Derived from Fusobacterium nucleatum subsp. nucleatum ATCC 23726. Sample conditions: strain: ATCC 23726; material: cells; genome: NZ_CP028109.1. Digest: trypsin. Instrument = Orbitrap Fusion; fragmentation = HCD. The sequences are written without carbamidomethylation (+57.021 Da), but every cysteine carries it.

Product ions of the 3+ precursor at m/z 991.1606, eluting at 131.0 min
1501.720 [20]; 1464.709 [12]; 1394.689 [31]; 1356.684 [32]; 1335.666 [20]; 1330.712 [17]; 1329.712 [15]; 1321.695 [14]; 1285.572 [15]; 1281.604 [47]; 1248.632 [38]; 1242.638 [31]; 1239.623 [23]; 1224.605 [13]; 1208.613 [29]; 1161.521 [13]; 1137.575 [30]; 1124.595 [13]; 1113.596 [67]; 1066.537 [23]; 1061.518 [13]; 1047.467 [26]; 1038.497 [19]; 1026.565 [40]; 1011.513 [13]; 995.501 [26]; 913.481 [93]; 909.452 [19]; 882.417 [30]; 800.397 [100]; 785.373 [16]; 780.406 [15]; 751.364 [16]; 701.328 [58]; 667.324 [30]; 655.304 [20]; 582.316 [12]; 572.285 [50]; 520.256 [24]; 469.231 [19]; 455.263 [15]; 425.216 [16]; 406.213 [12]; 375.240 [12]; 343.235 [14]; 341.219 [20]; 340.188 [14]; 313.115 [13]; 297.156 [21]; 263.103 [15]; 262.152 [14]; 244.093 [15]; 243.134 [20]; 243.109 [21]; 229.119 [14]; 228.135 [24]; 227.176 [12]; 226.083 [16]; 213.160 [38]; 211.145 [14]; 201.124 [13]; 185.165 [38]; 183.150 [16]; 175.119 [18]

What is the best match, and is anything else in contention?
* KVFPETEETYGIIESPLEEIFNMQK (99%)

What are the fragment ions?
211.145 = b2-NH3, 228.135 = b4-NH3²⁺, 340.188 = internal-PLE, 375.240 = b3, 406.213 = y3, 455.263 = b4-NH3, 469.231 = internal-PLEE, 520.256 = y4, 582.316 = internal-PLEEI, 667.324 = y5, 780.406 = y6, 909.452 = y7, 1038.497 = y8, 1061.518 = b9, 1248.632 = y10, 1281.604 = b11, 1335.666 = y11, 1394.689 = b12, 1464.709 = y12
Probable co-eluting peptide: VLQNPTKDDLDFDLNESLIVEFYSR, 3+, precursor 990.83. Ions: 175.119 = y1, 213.160 = b2, 262.152 = y2, 341.219 = b3, 425.216 = y3, 572.285 = y4, 701.328 = y5, 800.397 = y6, 913.481 = y7, 1011.513 = b9, 1026.565 = y8, 1113.596 = y9, 1124.595 = b10, 1239.623 = b11, 1242.638 = y10, 1356.684 = y11, 1501.720 = b13